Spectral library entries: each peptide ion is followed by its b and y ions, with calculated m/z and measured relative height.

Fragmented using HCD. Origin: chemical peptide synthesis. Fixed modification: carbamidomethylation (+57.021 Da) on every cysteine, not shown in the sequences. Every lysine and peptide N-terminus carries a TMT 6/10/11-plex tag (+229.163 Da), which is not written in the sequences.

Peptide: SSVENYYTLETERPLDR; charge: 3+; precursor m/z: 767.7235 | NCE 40
1286.647=0.010 (b9)
1229.648=0.010 (y10)
1173.562=0.070 (b8)
1072.515=0.200 (b7)
1064.026=0.120 (b16(2+))
1015.517=0.020 (y8)
1006.512=0.010 (b15(2+))
992.984=0.050 (y16(2+))
949.970=0.020 (b14(2+))
949.468=0.030 (y15(2+))
909.452=0.390 (b6)
901.444=0.020 (b13(2+))
899.934=0.030 (y14(2+))
886.474=0.020 (y7)
835.413=0.060 (y13(2+))
778.391=0.030 (y12(2+))
746.388=1.000 (b5)
696.859=0.040 (y11(2+))
656.384=0.020 (y5)
632.345=0.520 (b4)
615.328=0.040 (y10(2+))
564.804=0.030 (y9(2+))
508.262=0.010 (y8(2+))
503.303=0.350 (b3)
500.283=0.390 (y4)
443.741=0.120 (y7(2+))
404.234=0.260 (b2)
403.230=0.030 (y3)
393.217=0.020 (y6(2+))
328.696=0.130 (y5(2+))
317.202=0.130 (b1)
290.146=0.050 (y2)
250.645=0.020 (y4(2+))
175.119=0.980 (y1)

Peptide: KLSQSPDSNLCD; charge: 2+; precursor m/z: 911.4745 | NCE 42
1415.789=0.040 (b9)
1301.747=0.020 (b8)
1214.714=0.070 (b7)
1002.635=0.130 (b5)
915.603=0.220 (b4)
787.544=0.160 (b3)
764.940=0.010 (b10(2+))
708.398=0.220 (b9(2+))
700.512=0.180 (b2)
651.377=0.180 (b8(2+))
607.861=1.000 (b7(2+))
587.428=0.560 (b1)
550.347=0.020 (b6(2+))
407.159=0.020 (y3)
294.075=0.450 (y2)
134.045=0.040 (y1)

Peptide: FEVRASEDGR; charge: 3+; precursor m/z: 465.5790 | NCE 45
634.279=0.160 (y6)
610.809=0.010 (b9(2+))
605.350=0.080 (b3)
582.298=0.030 (b8(2+))
563.242=0.110 (y5)
524.785=0.020 (b7(2+))
509.749=0.010 (y9(2+))
506.281=0.450 (b2)
476.210=0.040 (y4)
460.264=0.020 (b6(2+))
445.228=0.060 (y8(2+))
381.229=0.040 (b4(2+))
377.239=0.300 (b1)
347.167=0.110 (y3)
232.140=1.000 (y2)
175.119=0.190 (y1)

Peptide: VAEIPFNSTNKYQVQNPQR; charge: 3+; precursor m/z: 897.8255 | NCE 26
1259.179=0.177 (b18(2+))
1182.119=0.353 (y18(2+))
1146.600=0.294 (y17(2+))
1089.602=0.177 (b15(2+))
1082.079=0.235 (y16(2+))
1025.537=1.000 (y15(2+))
977.011=0.059 (y14(2+))
976.038=0.177 (b13(2+))
912.009=0.118 (b12(2+))
903.476=0.059 (y13(2+))
869.459=0.177 (y7)
830.477=0.177 (b11(2+))
802.939=0.059 (y11(2+))
752.415=0.059 (y10(2+))
741.400=0.059 (y6)
695.394=0.059 (y9(2+))
642.402=0.353 (b4)
529.318=0.294 (b3)
514.273=0.118 (y4)
400.276=0.059 (b2)
400.230=0.118 (y3)
329.239=0.235 (b1)
303.178=0.059 (y2)
175.119=0.177 (y1)

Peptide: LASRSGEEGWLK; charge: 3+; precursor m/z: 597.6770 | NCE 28
1047.567=0.080 (y7)
861.503=0.170 (y5)
732.461=0.480 (y4)
724.888=0.370 (y11(2+))
708.378=0.240 (b11(2+))
675.439=0.160 (y3)
651.836=0.300 (b10(2+))
558.796=0.170 (b9(2+))
530.285=1.000 (b8(2+))
501.323=0.080 (b3)
489.360=0.600 (y2)
465.764=0.510 (b7(2+))
414.291=0.080 (b2)
401.243=0.070 (b6(2+))
376.276=0.630 (y1)
372.732=0.050 (b5(2+))
343.254=0.120 (b1)
329.216=0.210 (b4(2+))

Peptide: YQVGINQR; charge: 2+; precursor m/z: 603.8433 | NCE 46
904.509=0.070 (b6)
814.453=0.130 (y7)
790.466=0.100 (b5)
686.394=0.150 (y6)
677.382=0.880 (b4)
620.361=0.270 (b3)
587.326=0.150 (y5)
530.305=0.030 (y4)
521.292=1.000 (b2)
417.220=0.090 (y3)
393.234=0.470 (b1)
303.178=0.110 (y2)
175.119=0.470 (y1)